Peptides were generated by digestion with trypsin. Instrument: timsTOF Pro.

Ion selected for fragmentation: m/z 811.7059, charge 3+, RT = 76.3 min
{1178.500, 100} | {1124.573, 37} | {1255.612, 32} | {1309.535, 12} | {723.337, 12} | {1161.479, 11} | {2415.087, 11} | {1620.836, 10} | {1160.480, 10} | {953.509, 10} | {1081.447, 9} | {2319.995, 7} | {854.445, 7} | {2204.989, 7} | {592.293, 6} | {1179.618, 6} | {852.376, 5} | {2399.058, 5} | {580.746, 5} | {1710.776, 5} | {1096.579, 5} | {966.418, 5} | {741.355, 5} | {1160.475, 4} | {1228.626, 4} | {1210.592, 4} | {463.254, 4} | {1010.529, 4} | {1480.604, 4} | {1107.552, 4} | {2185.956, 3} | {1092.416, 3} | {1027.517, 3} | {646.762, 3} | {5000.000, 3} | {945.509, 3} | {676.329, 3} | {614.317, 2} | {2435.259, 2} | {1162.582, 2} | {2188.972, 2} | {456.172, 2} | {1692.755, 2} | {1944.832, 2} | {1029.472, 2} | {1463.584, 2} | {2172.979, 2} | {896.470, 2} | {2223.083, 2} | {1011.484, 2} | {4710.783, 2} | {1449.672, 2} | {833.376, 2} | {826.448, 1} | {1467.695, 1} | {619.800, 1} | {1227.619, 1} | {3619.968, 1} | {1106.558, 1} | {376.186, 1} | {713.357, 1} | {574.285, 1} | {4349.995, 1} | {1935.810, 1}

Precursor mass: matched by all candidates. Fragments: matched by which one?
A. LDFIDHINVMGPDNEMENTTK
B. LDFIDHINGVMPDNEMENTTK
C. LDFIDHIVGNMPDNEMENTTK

Answer: C (LDFIDHIVGNMPDNEMENTTK).

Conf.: near certain, 99%
Peak identities: b3 at 376.186, int(PDNE) at 456.172, y4 at 463.254, y5-H2O at 574.285, y10-H2O++ at 580.746, y5 at 592.293, b11-NH3++ at 619.800, y11-NH3++ at 646.762, a6 at 713.357, y6 at 723.337, b6 at 741.355, a7 at 826.448, y7 at 852.376, b7 at 854.445, b8 at 953.509, y8 at 966.418, b9 at 1010.529, y18++ at 1029.472, y9 at 1081.447, a10 at 1096.579, b10-H2O at 1106.558, b10-NH3 at 1107.552, b10 at 1124.573, y10-H2O at 1160.480, y10-NH3 at 1161.479, y10 at 1178.500, a11 at 1227.619, b11 at 1255.612, y11 at 1309.535, b13-H2O at 1449.672, y13-NH3 at 1463.584, b13 at 1467.695, y13 at 1480.604, y15 at 1692.755, b15 at 1710.776, y17 at 1944.832, b19 at 2185.956, y19 at 2204.989